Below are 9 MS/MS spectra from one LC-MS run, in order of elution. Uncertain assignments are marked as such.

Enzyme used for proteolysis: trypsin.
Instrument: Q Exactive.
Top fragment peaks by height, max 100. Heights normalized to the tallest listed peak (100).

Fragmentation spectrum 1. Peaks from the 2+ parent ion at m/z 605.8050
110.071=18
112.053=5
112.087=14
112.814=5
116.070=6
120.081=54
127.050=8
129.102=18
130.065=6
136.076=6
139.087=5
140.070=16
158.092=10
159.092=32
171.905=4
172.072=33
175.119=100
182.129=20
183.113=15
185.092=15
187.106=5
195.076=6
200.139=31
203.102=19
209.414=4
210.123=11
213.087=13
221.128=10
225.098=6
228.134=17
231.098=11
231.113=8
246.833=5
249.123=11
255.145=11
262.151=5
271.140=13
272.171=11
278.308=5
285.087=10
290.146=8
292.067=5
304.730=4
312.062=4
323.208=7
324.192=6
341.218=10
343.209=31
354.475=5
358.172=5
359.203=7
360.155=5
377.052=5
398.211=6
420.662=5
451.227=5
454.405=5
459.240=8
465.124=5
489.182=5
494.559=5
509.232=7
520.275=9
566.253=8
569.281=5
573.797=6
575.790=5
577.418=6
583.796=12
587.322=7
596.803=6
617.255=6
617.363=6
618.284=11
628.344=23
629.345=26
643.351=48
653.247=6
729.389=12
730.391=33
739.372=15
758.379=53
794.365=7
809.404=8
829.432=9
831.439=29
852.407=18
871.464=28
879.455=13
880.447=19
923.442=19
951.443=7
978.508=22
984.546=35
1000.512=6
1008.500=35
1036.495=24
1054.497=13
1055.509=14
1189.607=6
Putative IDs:
1. GNVATEISIER with a sodium ion in place of a proton (+21.982 Da); the site is not settled: 0.90
Ion assignments: y1 = 175.119, a10 = 1008.500, b2 = 172.072, b10 = 1036.495, y8-17 = 923.442, y7-17 = 852.407, immonium R-17 = 112.087, b3 = 271.140, y1-17 = 158.092, y9^2 = 520.275, b8 = 794.365, precursor-18^2 = 596.803, y5 = 617.363

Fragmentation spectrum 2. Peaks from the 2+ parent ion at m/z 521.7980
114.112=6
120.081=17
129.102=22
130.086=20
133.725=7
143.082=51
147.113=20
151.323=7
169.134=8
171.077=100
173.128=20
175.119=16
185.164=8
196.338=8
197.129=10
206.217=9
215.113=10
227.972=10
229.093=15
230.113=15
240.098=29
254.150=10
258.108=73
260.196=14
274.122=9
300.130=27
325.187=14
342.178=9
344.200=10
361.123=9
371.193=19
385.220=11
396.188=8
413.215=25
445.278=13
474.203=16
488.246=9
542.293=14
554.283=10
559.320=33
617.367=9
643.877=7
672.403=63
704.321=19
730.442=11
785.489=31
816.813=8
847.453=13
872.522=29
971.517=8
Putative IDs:
1. (+26.02)-SGSLLNNAIK: 0.85
2. something else: 0.15
PTMs: an acetaldehyde adduct on the N-terminus
Theoretical neutral mass: 1041.5819 Da
Precursor mass error: -0.4 ppm
Share of listed intensity explained: 66%
Cleavages seen: 7 of 9
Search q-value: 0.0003
Order not fixed by the main ion series: S1-G2, N7-A8
Ion assignments: b2 = 171.077, b3 = 258.108, y6 = 672.403, a2 = 143.082, y5 = 559.320, y7 = 785.489, y8 = 872.522, b3-18 = 240.098, NNA internal = 300.130, LNNA internal = 413.215, y1-18 = 129.102, y1-17 = 130.086, y1 = 147.113, b4 = 371.193, NN internal = 229.093, a3 = 230.113, y5-17 = 542.293, y2 = 260.196, y4 = 445.278, LNN internal = 342.178

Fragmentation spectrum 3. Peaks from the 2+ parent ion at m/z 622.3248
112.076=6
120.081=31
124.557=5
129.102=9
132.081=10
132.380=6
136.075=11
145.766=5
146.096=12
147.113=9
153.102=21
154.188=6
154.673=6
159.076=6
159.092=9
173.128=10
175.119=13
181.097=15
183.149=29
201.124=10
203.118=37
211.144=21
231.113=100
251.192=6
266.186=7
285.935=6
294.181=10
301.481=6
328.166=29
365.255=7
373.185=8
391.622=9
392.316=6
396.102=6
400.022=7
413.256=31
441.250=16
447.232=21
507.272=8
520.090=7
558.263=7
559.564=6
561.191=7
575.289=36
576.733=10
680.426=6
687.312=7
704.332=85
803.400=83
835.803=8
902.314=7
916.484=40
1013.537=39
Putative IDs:
1. (+26.02)-FGPLVEQGQSR: 0.90
PTMs: an acetaldehyde adduct on the N-terminus
Theoretical neutral mass: 1242.6357 Da
Precursor mass error: -0.5 ppm
Share of listed intensity explained: 71%
Cleavages seen: 7 of 10
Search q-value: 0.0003
Order not fixed by the main ion series: F1-G2, G8-S10
Ion assignments: b2 = 231.113, y6 = 704.332, y7 = 803.400, y8 = 916.484, y9 = 1013.537, a2 = 203.118, y5 = 575.289, a4 = 413.256, immonium F = 120.081, PL-28 internal = 183.149, b3 = 328.166, PL internal = 211.144, y4 = 447.232, b4 = 441.250, y1 = 175.119, a1 = 146.096, y3-17 = 373.185, y9^2 = 507.272, y5-17 = 558.263, y6-17 = 687.312

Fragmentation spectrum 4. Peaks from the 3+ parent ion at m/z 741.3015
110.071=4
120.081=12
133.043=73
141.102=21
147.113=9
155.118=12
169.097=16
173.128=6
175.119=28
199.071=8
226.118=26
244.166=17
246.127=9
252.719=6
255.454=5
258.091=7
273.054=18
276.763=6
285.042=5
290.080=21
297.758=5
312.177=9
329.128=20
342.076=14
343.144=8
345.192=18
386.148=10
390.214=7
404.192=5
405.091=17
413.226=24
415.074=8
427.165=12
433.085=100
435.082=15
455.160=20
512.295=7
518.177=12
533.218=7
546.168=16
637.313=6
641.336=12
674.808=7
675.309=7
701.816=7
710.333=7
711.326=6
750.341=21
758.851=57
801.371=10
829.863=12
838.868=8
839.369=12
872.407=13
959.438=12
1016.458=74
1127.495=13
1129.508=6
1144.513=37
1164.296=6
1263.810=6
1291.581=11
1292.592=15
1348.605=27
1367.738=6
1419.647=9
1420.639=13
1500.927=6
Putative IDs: unassigned

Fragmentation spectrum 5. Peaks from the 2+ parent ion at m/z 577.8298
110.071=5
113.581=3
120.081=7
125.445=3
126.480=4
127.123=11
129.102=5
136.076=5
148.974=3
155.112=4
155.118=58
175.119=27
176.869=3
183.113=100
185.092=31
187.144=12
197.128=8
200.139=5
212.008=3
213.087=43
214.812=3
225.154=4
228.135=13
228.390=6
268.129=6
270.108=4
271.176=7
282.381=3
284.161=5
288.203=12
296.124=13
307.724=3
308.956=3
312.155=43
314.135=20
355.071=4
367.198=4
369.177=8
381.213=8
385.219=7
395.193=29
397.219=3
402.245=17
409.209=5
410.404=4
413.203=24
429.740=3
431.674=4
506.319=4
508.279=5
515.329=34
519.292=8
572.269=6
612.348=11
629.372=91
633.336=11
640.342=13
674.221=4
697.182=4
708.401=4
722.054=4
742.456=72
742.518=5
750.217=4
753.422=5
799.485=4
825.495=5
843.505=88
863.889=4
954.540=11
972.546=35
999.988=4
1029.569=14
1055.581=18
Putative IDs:
1. (+26.02)-VGETLNLNLR: 0.90
PTMs: an acetaldehyde adduct on the N-terminus
Theoretical neutral mass: 1153.6455 Da
Precursor mass error: -0.4 ppm
Share of listed intensity explained: 66%
Cleavages seen: 9 of 9
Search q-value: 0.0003
Order not fixed by the main ion series: none
Ion assignments: b2 = 183.113, y5 = 629.372, y7 = 843.505, y6 = 742.456, a2 = 155.118, b3 = 312.155, y8 = 972.546, y4 = 515.329, b4-18 = 395.193, y1 = 175.119, b4 = 413.203, y3 = 402.245, y9 = 1029.569, LN internal = 228.135, y2 = 288.203, y8-18 = 954.540, y5-17 = 612.348, y2-17 = 271.176, y3-17 = 385.219, a3 = 284.161, b5-18 = 508.279, LN-28 internal = 200.139, y7-18 = 825.495

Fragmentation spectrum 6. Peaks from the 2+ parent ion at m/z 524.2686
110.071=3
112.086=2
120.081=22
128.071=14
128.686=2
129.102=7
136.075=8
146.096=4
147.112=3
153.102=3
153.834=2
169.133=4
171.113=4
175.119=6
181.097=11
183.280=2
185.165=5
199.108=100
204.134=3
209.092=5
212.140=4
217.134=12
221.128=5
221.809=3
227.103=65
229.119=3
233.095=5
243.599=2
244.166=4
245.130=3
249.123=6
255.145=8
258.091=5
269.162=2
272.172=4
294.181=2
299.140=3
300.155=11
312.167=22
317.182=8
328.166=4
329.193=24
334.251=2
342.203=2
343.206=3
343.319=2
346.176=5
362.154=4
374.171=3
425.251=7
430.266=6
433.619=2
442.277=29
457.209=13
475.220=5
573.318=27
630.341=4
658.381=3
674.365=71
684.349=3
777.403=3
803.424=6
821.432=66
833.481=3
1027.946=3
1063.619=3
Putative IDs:
1. (+26.02)-EAFTMIGPR: 0.85
2. something else: 0.15
PTMs: an acetaldehyde adduct on the N-terminus
Theoretical neutral mass: 1046.5219 Da
Precursor mass error: +0.7 ppm
Share of listed intensity explained: 76%
Cleavages seen: 7 of 8
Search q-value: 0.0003
Order not fixed by the main ion series: E1-A2
Ion assignments: a2 = 199.108, y6 = 674.365, y7 = 821.432, b2 = 227.103, y4 = 442.277, y5 = 573.318, y3 = 329.193, immonium F = 120.081, y3-17 = 312.167, a1 = 128.071, b4-18 = 457.209, y2-17 = 255.145, y4-17 = 425.251, y7-18 = 803.424, y1 = 175.119, FT internal = 249.123, FT-28 internal = 221.128, b2-18 = 209.092, a3 = 346.176, TM internal = 233.095, b4 = 475.220, y2 = 272.172, IG internal = 171.113, b3 = 374.171, MI internal = 245.130, immonium R-17 = 112.086

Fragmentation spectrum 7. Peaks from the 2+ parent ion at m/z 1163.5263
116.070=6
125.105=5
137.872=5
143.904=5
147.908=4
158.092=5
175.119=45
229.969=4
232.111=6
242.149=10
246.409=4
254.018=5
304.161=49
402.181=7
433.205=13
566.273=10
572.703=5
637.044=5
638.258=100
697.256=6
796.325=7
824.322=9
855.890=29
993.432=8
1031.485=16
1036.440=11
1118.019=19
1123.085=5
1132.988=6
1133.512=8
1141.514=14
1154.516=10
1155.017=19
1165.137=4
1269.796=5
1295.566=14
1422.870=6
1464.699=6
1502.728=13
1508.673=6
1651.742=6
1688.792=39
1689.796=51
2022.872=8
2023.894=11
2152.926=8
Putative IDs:
1. IQC(+57.02)VDGEWTALPVC(+57.02)IEEER + a sodium ion in place of a proton (+21.982 Da) (site open): 0.90
Ion assignments: b5 = 638.258, y14 M+1 = 1689.796, y2 = 304.161, y1 = 175.119, y14 = 1688.792, precursor-17^2 = 1155.017, y8 = 1031.485, b11 = 1295.566, y12 = 1502.728, y3 = 433.205, precursor-18^2 = 1154.516, b2 = 242.149, b7 = 824.322, a7 = 796.325, b3 = 402.181, y1-17 = 158.092

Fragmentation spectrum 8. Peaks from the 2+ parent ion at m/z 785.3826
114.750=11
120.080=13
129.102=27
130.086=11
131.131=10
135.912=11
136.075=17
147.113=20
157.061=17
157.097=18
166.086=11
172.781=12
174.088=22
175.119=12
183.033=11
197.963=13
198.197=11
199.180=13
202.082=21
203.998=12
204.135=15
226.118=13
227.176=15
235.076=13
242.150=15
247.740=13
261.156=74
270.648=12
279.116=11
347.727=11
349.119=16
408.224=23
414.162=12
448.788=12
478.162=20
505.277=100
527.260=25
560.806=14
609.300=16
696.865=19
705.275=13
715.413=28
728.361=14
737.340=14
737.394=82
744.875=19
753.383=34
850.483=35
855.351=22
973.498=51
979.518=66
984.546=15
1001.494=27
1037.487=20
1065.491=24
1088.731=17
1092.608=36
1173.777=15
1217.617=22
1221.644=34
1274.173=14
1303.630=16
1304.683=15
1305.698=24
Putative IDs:
1. NSM(+15.99)EIEIPLPFGGK + a sodium ion in place of a proton (+21.982 Da) (site open): 0.90
Ion assignments: y5 = 505.277, y3 = 261.156, y9 = 979.518, y10 = 1092.608, y11 = 1221.644, precursor-64^2 = 753.383, y7 = 715.413, b9-64 = 1001.494, y1-18 = 129.102, b9 = 1065.491, y4 = 408.224, a2 = 174.088, b7 = 855.351, b2 = 202.082, y1 = 147.113, b4 = 478.162, b3 = 349.119, y2 = 204.135, y12-64 = 1304.683, y13^2 = 728.361, immonium F = 120.080, b4-64 = 414.162, y1-17 = 130.086

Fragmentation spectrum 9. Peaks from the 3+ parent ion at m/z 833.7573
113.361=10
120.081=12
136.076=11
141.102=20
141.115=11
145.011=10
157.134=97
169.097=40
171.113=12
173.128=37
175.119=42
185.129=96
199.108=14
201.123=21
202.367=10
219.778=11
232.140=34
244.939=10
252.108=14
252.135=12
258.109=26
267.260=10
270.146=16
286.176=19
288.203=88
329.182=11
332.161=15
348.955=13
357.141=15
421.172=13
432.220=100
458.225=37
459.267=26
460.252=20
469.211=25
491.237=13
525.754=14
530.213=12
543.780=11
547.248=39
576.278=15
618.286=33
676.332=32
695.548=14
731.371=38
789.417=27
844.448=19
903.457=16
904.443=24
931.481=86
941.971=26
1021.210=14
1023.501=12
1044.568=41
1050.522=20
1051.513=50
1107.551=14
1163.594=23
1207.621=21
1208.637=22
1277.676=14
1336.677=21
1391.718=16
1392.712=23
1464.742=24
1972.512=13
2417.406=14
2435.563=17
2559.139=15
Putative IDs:
1. AITPAYPANHADIIFDITDGN(+0.98)LR: 0.98
PTMs: deamidation on N21
Theoretical neutral mass: 2498.2442 Da
Precursor mass error: +2.4 ppm
Share of listed intensity explained: 40%
Cleavages seen: 13 of 22
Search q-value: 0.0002
Order not fixed by the main ion series: A1-I2, P4-A5, P7-A11, T18-D19, G20-N21
Ion assignments: a2 = 157.134, b2 = 185.129, y2 = 288.203, y9 = 1051.513, y1 = 175.119, y6 = 676.332, y7 = 789.417, y17^2 = 941.971, y8 = 904.443, y12 = 1392.712, y4 = 460.252, y19-17^2 = 1050.522, b3 = 286.176, b17-18^2 = 903.457, TPA internal = 270.146, PAY internal = 332.161, b11 = 1107.551, y11 = 1277.676, PANHA internal = 491.237, y18^2 = 1023.501, TPA-18 internal = 252.135, immonium F = 120.081, immonium Y = 136.076